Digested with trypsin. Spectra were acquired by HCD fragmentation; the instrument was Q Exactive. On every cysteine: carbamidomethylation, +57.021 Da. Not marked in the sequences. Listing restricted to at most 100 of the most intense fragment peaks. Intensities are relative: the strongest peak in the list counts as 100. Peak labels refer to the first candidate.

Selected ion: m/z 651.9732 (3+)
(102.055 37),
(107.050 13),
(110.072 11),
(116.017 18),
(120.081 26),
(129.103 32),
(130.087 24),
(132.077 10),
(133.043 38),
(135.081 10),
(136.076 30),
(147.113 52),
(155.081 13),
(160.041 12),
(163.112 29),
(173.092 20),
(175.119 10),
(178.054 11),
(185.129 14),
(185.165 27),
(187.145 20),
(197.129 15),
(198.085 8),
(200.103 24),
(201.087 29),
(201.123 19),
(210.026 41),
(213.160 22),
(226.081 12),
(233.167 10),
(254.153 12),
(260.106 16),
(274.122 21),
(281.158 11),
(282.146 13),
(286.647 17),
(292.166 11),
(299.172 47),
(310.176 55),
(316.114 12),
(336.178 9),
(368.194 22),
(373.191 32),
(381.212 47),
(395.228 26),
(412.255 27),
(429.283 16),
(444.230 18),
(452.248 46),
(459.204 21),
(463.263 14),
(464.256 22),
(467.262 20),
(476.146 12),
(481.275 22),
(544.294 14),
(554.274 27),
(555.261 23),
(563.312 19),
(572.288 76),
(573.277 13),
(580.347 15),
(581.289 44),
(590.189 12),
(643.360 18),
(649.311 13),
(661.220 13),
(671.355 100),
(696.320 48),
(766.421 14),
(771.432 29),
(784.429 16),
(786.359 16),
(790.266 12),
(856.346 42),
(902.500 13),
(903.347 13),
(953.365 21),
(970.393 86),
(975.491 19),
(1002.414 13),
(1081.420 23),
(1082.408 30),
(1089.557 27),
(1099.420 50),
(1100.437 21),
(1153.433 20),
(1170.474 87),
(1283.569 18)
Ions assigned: imm E 102.055, y1-H2O 129.103, y1-NH3 130.087, imm C(cam) 133.043, imm Y 136.076, y1 147.113, int AE-CO 173.092, int LA 185.129, int VL-CO 185.165, b2 200.103, int AE 201.087, int VL 213.160, int CV 260.106, int LC 274.122, b3-H2O 281.158, b3-NH3 282.146, y2-H2O 292.166, b3 299.172, y2 310.176, int DEA 316.114, int VLC 373.191, y3 381.212, b4-NH3 395.228, b4 412.255, int AVLC 444.230, y4 452.248, int CDEA 476.146, a5 544.294, b5-H2O 554.274, b5-NH3 555.261, b5 572.288, y5 581.289, a6 643.360, b6 671.355, y6 696.320, b7-H2O 766.421, y7 856.346, y8-NH3 953.365, y8 970.393, y9-H2O 1081.420, y9-NH3 1082.408, y10-NH3 1153.433, y10 1170.474, y11 1283.569
Possible identities:
  QAVLCVLAENCDEAAYK (prob. 99%)
Modifications: only the fixed ones
Formula: C82H132N22O29S2
Precursor mass error: +0.3 ppm
Explained intensity: 65%
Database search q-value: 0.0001
Neutral mass: 1952.898 Da
Stretches of unproven order: Q1-A2, A8-E9